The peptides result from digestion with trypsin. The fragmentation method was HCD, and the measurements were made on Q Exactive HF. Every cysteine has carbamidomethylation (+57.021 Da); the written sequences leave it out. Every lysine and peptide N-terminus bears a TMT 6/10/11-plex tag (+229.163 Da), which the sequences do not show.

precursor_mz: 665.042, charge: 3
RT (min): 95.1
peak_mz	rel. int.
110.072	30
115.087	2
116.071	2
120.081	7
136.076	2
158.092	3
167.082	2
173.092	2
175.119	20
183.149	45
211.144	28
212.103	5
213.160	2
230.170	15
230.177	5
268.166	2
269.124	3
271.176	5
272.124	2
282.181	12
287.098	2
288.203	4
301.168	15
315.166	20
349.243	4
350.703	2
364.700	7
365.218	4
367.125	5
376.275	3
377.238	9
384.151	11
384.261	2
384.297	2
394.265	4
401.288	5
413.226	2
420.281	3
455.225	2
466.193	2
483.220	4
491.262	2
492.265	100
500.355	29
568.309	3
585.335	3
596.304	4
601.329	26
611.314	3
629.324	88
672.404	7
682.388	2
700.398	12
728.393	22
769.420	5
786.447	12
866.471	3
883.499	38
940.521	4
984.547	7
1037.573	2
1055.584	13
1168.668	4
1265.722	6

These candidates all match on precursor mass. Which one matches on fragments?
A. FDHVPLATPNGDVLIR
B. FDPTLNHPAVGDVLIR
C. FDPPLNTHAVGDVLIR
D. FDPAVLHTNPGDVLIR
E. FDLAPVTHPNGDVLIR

A, peptide FDHVPLATPNGDVLIR.

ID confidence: 99%
Assigned peaks: immonium H at 110.072, immonium F at 120.081, y1-NH3+ at 158.092, internal AT at 173.092, y1+ at 175.119, internal PL-CO at 183.149, internal PL at 211.144, internal PN at 212.103, internal VL at 213.160, whole tag at 230.170, internal PNG at 269.124, y2-NH3+ at 271.176, internal GDV at 272.124, internal PLA at 282.181, internal NGD at 287.098, y2+ at 288.203, b3++ at 315.166, a1+ at 349.243, b4++ at 364.700, b1+ at 377.238, internal PNGD at 384.151, y3-NH3+ at 384.261, y3+ at 401.288, b5++ at 413.226, internal PNGDV at 483.220, b2+ at 492.265, y4+ at 500.355, internal PNGDVL at 596.304, a3+ at 601.329, b3-H2O+ at 611.314, b3+ at 629.324, y6+ at 672.404, a4+ at 700.398, b4+ at 728.393, y7-NH3+ at 769.420, y7+ at 786.447, y8-NH3+ at 866.471, y8+ at 883.499, y9+ at 984.547, y10-H2O+ at 1037.573, y10+ at 1055.584, y11+ at 1168.668, y12+ at 1265.722